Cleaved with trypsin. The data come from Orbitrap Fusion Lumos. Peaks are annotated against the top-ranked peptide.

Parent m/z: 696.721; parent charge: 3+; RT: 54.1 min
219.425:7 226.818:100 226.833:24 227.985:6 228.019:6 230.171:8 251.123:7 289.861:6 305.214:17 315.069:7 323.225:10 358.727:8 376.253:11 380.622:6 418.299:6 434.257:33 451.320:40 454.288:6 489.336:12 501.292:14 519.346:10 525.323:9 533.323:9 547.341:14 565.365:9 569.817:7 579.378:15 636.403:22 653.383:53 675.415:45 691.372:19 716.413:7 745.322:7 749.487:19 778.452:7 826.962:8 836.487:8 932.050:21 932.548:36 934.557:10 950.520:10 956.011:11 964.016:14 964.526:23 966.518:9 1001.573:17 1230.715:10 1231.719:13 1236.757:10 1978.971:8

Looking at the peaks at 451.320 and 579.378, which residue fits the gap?
The distance between the peaks is 128.058, which fits the residue mass of glutamine (Q), 128.059.

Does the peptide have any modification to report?
Yep: a TMTpro tag on the N-terminus and a TMTpro tag on K12.

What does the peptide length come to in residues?
The peptide has 12 residues.

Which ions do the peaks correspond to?
mz,ion
451.320,y1
579.378,y2
836.487,y4
950.520,y5
418.299,b1
565.365,b2
636.403,b3
749.487,b4
1001.573,b6
501.292,b6²⁺
569.817,b7²⁺
691.372,b9²⁺
305.214,whole tag

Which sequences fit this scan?
* [+304.2071]-LFALHDHNEQQK[+304.2071] (prob. 99%)

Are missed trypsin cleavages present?
Missed sites: 0.

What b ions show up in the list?
b1, b2, b3, b4, b6, b7 and b9.